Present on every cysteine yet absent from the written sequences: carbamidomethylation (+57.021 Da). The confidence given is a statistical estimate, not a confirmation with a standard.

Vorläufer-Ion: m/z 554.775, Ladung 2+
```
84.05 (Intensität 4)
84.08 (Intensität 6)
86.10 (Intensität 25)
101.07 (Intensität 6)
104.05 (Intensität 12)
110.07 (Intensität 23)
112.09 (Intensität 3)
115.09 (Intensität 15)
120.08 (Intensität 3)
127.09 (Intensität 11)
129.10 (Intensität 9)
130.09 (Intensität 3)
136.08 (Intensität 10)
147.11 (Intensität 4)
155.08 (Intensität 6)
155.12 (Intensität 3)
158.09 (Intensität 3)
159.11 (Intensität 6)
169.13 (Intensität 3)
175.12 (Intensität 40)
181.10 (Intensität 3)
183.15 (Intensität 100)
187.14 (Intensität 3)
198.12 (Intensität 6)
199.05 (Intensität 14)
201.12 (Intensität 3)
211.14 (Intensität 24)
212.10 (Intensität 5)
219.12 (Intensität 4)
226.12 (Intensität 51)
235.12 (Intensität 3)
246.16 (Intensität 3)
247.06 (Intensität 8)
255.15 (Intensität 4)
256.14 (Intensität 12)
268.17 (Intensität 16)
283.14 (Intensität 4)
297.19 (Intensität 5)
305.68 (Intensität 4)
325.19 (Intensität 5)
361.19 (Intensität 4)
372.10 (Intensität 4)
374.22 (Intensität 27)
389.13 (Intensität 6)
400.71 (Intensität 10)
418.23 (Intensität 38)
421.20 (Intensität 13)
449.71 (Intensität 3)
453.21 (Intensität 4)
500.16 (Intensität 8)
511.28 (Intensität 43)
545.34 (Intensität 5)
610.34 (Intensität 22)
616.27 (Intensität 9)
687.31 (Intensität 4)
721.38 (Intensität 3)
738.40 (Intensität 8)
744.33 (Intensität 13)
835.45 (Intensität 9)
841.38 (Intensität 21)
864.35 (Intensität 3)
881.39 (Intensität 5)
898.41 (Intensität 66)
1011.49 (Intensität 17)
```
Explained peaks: {"Imm-L/I": 86.10, "Imm-R-NH3": 112.09, "GP-CO internal": 127.09, "Imm-Y": 136.08, "GP internal": 155.08, "y1-NH3": 158.09, "y1": 175.12, "a2": 183.15, "b2": 211.14, "GPG internal": 212.10, "PGA internal": 226.12, "b3": 268.17, "GPGA internal": 283.14, "LGPG internal": 325.19, "y7++": 421.20, "y8++": 449.71, "y3": 453.21, "y4": 616.27, "y5": 687.31, "y6": 744.33, "y7": 841.38, "y8-NH3": 881.39, "y8": 898.41, "y9": 1011.49}
Matches: {"PLGPGAYYDR": "confident"}
Modified residues: none | Elemental formula: C51H73N13O15 | Matched intensity: 56% | Source protein: Lipoprotein (MXAN_2792, Q1D8L4) | Position in protein: 226-235 | Organism: Myxococcus xanthus | Neutral mass: 1107.535 Da | Order not fixed by the main ion series: Y8-D9

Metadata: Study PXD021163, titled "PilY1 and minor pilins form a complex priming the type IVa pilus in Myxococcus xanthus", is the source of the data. Organism(s): Myxococcus xanthus DK 1622. Sample conditions: strain: DK1622 derivative. Cleavage enzyme: trypsin. Measurements were performed with Q Exactive as the instrument.